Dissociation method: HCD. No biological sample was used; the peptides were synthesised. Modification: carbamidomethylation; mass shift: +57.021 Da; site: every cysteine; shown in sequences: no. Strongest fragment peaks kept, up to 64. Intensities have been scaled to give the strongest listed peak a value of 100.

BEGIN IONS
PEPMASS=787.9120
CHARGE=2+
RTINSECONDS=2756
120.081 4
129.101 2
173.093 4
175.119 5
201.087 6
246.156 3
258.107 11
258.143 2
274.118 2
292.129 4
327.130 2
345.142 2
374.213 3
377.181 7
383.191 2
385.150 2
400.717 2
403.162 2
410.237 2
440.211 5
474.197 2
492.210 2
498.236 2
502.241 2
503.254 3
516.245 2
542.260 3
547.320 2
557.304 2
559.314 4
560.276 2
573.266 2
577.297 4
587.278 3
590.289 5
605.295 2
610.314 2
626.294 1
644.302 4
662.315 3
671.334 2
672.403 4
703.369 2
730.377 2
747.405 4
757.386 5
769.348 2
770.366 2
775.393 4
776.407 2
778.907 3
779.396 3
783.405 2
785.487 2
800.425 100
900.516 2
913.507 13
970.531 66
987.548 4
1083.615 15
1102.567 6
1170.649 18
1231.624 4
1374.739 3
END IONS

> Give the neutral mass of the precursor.
1573.809 Da, from (m/z − 1.00728) × 2.

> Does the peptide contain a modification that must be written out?
No reportable modification.

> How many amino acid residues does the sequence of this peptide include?
A total of 15 residues.

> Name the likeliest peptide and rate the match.
1. AEGFSLGLPLSEQAR	secure

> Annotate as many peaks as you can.
ion	m/z
y1	175.119
y2	246.156
y3	374.213
y4	503.254
y5	590.289
y6	703.369
y7	800.425
y7(2+)	400.717
y8	913.507
y9	970.531
y10	1083.615
y11	1170.649
y13	1374.739
b2	201.087
b3	258.107
b5	492.210
b6	605.295
b7	662.315
b8	775.393
y5-17	573.266
y7-17	783.405
b5-18	474.197
b6-18	587.278
b7-18	644.302
b8-18	757.386
a2	173.093
a6	577.297
a8	747.405
prec-18(2+)	778.907
prec-17(2+)	779.396
internal SLG	258.143
internal GFS-18	274.118
internal GFS	292.129
internal SEQ-18	327.130
internal SEQ	345.142
immonium F	120.081

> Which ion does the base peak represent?
The identity of the m/z 800.425 peak is y7: the last 7 residues (PLSEQAR), charge 1+.

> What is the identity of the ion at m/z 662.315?
m/z 662.315 represents b7, namely the first 7 residues (AEGFSLG), charge 1+.

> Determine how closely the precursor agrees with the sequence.
By calculation the m/z is 787.9123, which means an error of -0.4 ppm.

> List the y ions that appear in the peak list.
y1, y2, y3, y4, y5, y6, y7, y8, y9, y10, y11 and y13.